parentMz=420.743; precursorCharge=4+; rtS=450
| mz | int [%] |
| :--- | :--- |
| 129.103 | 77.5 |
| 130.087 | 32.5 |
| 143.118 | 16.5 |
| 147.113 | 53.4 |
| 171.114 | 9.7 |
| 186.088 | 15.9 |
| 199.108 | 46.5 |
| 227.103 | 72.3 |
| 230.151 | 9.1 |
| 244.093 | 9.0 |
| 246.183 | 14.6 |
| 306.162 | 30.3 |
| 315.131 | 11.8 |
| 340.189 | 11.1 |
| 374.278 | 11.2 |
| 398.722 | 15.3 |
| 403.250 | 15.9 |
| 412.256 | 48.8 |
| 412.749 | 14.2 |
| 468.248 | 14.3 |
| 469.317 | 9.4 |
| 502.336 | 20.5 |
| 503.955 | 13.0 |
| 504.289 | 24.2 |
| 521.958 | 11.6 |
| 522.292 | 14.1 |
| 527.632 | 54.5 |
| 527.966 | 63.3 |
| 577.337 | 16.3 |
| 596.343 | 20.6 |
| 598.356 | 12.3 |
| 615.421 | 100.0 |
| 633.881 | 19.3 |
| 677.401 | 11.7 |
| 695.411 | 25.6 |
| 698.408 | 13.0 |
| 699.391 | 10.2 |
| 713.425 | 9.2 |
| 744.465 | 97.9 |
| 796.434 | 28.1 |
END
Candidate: VANELKTKPTQHSVK (confidence 99%)
Elemental formula: C73H126N22O23 | Theoretical neutral mass: 1678.9366 Da | Intensity explained: 43% | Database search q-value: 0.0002 | Measured neutral mass: 1678.943 Da
Annotation: 129.103 is y1-H2O; 527.966 is y14 3+ 13C; 527.632 is y14 3+; 147.113 is y1; 130.087 is y1-NH3; 796.434 is y7; 504.289 is y9-H2O 2+; 633.881 is y11 2+; 143.118 is a2; 577.337 is y10 2+; 398.722 is y7 2+; 246.183 is y2; 503.955 is y13 3+; 698.408 is y12 2+; 315.131 is internal-ANE; 699.391 is y6; 171.114 is b2

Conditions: The material is from Desulfofundulus sp. TPOSR. Recorded for this sample: strain: TPOSR (DSM 110707); genome: GCF_011393055.1; material: cells; treatment: lactate (20 mM) as electron donor; time: mid-exponential phase. Enzyme: trypsin. Which instrument and fragmentation? Orbitrap Exploris 480 and HCD.